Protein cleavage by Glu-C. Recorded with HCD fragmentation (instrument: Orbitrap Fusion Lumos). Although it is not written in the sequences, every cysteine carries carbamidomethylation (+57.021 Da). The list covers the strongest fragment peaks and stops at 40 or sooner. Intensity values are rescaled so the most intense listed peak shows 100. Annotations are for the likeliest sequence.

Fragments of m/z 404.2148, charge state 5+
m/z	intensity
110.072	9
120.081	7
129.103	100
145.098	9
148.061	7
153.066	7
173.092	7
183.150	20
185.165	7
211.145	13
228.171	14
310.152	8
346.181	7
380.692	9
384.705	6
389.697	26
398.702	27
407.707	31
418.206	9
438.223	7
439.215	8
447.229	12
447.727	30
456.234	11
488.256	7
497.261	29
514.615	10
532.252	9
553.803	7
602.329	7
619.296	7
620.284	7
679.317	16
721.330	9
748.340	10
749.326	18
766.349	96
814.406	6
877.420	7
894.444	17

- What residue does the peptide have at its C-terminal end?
  E = glutamate.

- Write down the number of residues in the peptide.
  It has 18 residues.

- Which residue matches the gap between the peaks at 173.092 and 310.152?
  The distance between the peaks is 137.060, which fits the residue mass of histidine (H), 137.059.

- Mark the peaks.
  148.061: y1 +E, 418.206: y3 +RN, 532.252: y4 +N, 679.317: y5 +F, 766.349: y6 +S, 894.444: y7 +K, 447.727: y7²⁺, 497.261: y8²⁺ +V, 553.803: y9²⁺ +I, 602.329: y10²⁺ +P, 173.092: b2 +AT, 310.152: b3 +H, 814.406: b8, 407.707: b8²⁺, 456.234: b9²⁺ +P, 748.340: y6-H2O, 749.326: y6-NH3, 877.420: y7-NH3, 439.215: y7-NH3²⁺, 488.256: y8-H2O²⁺, 398.702: b8-H2O²⁺, 447.229: b9-H2O²⁺, 145.098: a2, 183.150: internal PI-CO, 211.145: internal PI, 228.171: internal VK, 110.072: immonium H, 120.081: immonium F

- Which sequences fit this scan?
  {"ATHKTSTSPIVKSFNRNE": "99%"}

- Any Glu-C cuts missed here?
  No missed cleavages.

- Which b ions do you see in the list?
  b2, b3, b8 and b9.

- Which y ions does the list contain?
  y1, y3, y4, y5, y6, y7, y8, y9 and y10.

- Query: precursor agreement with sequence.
  From the calculated m/z, 404.2150, an error of -0.6 ppm follows.